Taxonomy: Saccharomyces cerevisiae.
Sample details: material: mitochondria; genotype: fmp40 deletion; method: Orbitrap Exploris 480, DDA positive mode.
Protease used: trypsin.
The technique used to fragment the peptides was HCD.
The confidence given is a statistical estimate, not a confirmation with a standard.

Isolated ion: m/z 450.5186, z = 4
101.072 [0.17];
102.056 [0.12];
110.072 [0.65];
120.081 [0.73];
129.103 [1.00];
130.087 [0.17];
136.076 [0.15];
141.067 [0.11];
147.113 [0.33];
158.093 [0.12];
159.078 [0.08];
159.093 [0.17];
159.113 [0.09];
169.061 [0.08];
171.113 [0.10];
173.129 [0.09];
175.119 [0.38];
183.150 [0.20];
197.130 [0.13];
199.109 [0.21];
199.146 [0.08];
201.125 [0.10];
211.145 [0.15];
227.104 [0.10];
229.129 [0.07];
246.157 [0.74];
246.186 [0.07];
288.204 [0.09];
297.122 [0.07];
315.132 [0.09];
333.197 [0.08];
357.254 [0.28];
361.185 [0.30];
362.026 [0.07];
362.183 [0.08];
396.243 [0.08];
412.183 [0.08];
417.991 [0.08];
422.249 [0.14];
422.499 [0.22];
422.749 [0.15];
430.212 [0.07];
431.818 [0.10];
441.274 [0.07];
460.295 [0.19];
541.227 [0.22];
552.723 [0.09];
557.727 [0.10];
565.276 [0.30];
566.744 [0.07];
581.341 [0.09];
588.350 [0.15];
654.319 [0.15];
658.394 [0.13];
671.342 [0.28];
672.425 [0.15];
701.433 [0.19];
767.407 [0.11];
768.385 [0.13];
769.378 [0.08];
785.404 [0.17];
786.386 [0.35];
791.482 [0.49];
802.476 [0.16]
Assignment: LPEGQEIIKPLSHPIK
Probability correct: 99%
Mods: none; Chemical formula: C83H139N21O23; Calculated mass: 1798.0353 Da; Mass error: +5.6 ppm; Explained intensity: 43%; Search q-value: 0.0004; Source protein: Dihydroxy-acid dehydratase, mitochondrial (ILV3, P39522); Protein's organism: Saccharomyces cerevisiae
Fragment annotation: 101.072: Q immonium; 102.056: E immonium; 110.072: H immonium; 129.103: y1-H2O; 130.087: y1-NH3; 147.113: y1; 183.150: a2; 211.145: b2; 297.122: internal EGQ-H2O; 315.132: internal EGQ; 357.254: y3; 396.243: y7^2+; 412.183: internal PEGQ; 422.249: y15^4+; 422.499: y15^4+ M+1; 422.749: y15^4+ M+2; 460.295: y8^2+; 541.227: internal PEGQE; 581.341: y5; 654.319: b6; 767.407: b7; 791.482: y7